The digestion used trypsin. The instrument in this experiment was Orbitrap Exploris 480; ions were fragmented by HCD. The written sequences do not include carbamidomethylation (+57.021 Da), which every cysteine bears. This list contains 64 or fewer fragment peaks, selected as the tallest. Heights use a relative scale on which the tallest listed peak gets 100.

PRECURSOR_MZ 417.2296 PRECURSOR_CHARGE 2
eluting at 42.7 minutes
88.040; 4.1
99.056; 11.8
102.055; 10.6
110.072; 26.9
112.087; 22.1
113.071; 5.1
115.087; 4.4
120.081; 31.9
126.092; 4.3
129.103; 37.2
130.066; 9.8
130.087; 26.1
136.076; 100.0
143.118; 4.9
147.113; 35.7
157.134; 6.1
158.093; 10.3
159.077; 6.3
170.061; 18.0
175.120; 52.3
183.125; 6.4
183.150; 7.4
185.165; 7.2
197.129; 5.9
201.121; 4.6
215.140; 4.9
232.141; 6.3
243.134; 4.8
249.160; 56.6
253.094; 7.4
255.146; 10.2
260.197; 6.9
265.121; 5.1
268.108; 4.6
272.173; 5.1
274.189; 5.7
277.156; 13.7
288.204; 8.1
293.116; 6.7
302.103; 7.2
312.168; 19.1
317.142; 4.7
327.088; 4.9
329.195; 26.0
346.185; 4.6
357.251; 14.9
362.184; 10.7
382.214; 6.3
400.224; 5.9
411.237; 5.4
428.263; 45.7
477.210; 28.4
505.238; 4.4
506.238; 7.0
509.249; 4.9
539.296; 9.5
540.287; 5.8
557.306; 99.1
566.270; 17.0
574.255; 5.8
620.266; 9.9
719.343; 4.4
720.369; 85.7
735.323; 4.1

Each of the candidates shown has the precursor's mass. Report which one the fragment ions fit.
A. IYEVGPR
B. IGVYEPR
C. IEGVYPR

Answer: A, IYEVGPR.

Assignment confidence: near certain
Peaks accounted for: 175.120 -> y1; 272.173 -> y2; 329.195 -> y3; 428.263 -> y4; 557.306 -> y5; 720.369 -> y6; 277.156 -> b2; 158.093 -> y1-NH3; 255.146 -> y2-NH3; 312.168 -> y3-NH3; 411.237 -> y4-NH3; 539.296 -> y5-H2O; 249.160 -> a2; 265.121 -> int. YE-CO; 293.116 -> int. YE; 102.055 -> Imm-E; 112.087 -> Imm-R-NH3; 136.076 -> Imm-Y